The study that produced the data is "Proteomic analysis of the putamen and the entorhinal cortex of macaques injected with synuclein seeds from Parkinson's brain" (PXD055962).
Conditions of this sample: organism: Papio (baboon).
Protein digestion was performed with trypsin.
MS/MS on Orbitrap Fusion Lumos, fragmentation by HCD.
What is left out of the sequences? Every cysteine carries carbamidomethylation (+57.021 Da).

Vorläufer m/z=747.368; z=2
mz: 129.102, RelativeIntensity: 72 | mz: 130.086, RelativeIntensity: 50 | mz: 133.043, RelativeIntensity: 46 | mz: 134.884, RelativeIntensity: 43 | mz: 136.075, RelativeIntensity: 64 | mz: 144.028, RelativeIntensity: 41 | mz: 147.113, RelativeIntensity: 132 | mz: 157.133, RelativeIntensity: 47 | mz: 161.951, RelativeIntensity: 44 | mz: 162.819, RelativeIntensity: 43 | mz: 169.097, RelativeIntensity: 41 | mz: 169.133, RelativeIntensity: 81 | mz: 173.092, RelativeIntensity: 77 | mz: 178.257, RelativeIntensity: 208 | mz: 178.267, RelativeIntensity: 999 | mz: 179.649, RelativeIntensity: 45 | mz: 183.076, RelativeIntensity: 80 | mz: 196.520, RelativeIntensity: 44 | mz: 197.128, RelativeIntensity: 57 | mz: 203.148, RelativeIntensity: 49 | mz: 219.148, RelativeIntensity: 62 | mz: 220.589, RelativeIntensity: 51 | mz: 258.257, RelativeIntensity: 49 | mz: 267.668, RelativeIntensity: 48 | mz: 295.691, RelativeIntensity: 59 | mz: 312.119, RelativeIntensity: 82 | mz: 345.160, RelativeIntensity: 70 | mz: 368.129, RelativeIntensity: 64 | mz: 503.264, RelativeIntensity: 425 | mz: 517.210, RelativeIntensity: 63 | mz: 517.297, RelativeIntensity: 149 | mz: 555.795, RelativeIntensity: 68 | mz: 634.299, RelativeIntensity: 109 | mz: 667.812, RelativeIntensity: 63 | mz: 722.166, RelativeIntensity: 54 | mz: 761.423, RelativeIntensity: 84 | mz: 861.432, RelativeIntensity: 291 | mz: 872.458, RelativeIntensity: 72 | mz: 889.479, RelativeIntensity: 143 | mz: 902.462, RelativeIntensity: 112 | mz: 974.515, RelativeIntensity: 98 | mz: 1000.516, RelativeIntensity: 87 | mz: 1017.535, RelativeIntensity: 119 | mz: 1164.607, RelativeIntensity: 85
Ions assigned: 147.113 y1 | 517.297 y4 | 761.423 y6 | 889.479 y7 | 1017.535 y8 | 1164.607 y9 | 129.102 y1-H2O | 130.086 y1-NH3 | 872.458 y7-NH3 | 1000.516 y8-NH3 | 183.076 b2-H2O | 312.119 b3-H2O | 173.092 a2
Possible identities:
* EAEFQQMLEQLK 0.80
* EAEFQQMIEQLK 0.15
Mass alone cannot separate the I and L versions.
Measured neutral mass: 1492.721 Da